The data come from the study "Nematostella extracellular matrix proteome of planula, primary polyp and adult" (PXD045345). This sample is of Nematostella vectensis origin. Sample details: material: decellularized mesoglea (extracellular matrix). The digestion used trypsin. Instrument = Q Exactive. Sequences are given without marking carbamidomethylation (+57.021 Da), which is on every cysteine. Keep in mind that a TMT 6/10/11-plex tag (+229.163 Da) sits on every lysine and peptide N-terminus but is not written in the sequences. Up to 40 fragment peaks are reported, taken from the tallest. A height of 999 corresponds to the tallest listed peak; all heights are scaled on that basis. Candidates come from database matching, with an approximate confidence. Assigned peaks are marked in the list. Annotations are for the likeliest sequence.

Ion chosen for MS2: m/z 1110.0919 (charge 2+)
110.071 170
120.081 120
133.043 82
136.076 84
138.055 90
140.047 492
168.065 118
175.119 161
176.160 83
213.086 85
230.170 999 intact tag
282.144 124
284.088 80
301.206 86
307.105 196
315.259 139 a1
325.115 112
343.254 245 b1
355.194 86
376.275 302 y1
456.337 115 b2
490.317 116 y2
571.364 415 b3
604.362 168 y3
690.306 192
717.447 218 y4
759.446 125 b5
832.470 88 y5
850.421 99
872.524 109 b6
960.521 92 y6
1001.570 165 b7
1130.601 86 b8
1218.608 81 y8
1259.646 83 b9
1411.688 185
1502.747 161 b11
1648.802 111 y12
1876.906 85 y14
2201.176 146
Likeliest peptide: LLDTSLEEEQDINNK [0.99]
PTMs: only the fixed ones
Intensity explained: 58%
Bond coverage: 13 of 14
Protein match: Ion transport domain-containing protein (NEMVEDRAFT_v1g207068, A7S5D6)
Measured neutral mass: 2218.169 Da
Residues whose order the peaks leave open: T4-S5